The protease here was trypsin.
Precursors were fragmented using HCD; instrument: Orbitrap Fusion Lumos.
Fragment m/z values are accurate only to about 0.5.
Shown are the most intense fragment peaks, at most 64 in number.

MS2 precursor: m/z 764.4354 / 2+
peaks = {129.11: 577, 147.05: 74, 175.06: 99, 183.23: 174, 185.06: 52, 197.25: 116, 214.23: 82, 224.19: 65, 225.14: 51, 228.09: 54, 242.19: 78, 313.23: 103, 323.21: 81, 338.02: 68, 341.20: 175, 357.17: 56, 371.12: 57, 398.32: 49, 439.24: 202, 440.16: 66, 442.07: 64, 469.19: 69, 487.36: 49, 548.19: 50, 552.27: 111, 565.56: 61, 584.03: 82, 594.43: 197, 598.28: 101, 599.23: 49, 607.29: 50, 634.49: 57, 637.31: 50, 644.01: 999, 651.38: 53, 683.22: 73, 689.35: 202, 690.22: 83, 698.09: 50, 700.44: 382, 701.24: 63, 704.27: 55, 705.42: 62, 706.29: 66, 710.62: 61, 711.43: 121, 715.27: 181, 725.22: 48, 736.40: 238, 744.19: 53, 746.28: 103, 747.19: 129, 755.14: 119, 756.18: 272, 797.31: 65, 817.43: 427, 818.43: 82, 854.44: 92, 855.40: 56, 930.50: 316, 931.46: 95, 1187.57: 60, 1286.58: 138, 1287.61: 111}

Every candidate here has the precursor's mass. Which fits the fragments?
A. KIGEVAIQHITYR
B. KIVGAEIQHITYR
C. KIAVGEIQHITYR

Option: B; peptide: KIVGAEIQHITYR. Matched b and y fragment ions: 13 for A, 19 for B and 15 for C.

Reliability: very high
Identified fragments: 175.06 [y1+]; 214.23 [a2+]; 224.19 [b2-H2O+]; 242.19 [b2+]; 313.23 [a3+]; 323.21 [b3-H2O+]; 338.02 [y2+]; 341.20 [b3+]; 398.32 [b4+]; 439.24 [y3+]; 440.16 [y3+ iso1]; 469.19 [b5+]; 552.27 [y4+]; 594.43 [y10++]; 598.28 [b6+]; 599.23 [b6+ iso1]; 644.01 [y11++]; 689.35 [y5+]; 690.22 [y5+ iso1]; 700.44 [y12++]; 711.43 [b7+]; 756.18 [precursor-NH3++]; 817.43 [y6+]; 818.43 [y6+ iso1]; 930.50 [y7+]; 931.46 [y7+ iso1]; 1187.57 [y10+]; 1286.58 [y11+]; 1287.61 [y11+ iso1]